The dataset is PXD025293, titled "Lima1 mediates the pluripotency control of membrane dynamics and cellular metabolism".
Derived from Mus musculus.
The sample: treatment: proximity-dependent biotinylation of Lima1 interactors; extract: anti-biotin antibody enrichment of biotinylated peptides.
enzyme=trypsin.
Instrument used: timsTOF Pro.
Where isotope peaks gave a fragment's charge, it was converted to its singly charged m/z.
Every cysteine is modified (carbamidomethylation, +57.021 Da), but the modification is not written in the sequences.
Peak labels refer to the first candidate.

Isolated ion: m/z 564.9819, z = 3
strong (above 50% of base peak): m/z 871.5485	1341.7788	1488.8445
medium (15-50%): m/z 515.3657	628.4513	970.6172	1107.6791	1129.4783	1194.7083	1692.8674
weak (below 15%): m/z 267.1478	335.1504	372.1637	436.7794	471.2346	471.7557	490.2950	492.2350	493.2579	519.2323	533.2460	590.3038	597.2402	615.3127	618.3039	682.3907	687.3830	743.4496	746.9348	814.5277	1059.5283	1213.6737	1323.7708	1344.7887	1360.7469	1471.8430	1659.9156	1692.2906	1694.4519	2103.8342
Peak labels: y4 (515.3657); y5 (628.4513); y6 (814.5277); y7 (871.5485); y8 (970.6172); y9 (1107.6791); y10 (1194.7083); y11 (1341.7788); y12 (1488.8445); b9++ (533.2460); y11-H2O (1323.7708); internal FSH (372.1637); internal FSHV (471.2346); internal FFSH (519.2323)
First choice: GFFFSHVGWLLVRK
Confidence in the match: firm, 99%
Also possible: none
Modified residues: none | Formula: C85H121N21O16 | Calculated monoisotopic mass: 1691.9300 Da | Error: -3.6 ppm | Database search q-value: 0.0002 | Precursor neutral mass: 1691.924 Da | Residues whose order the peaks leave open: G1-F2, L11-K14